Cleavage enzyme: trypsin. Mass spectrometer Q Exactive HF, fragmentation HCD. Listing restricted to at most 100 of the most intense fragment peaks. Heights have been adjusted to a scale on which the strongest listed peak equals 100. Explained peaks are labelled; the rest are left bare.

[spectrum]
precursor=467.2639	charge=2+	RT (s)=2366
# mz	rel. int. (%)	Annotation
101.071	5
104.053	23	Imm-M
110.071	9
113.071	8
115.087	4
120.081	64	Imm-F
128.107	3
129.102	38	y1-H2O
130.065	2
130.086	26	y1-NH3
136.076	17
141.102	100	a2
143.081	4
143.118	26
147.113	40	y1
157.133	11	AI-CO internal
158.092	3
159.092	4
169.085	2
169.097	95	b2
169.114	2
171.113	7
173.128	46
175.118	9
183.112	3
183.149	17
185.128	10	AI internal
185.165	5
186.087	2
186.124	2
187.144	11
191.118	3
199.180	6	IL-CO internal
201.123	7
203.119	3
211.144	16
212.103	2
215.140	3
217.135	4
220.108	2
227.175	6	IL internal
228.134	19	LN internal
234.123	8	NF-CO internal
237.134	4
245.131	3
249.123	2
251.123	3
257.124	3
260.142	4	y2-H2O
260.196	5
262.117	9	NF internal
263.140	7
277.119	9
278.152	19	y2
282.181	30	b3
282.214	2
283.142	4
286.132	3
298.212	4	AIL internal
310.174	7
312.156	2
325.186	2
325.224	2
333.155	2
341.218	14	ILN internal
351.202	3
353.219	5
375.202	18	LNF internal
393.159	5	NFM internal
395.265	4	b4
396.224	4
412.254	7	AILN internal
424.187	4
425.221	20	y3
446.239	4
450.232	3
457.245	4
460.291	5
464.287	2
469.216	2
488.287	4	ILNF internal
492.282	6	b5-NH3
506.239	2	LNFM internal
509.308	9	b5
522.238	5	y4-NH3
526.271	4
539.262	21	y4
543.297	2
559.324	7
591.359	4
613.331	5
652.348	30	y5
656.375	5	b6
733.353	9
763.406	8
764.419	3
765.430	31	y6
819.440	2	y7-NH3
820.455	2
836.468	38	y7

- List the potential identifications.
  PAILNFMK (almost certain)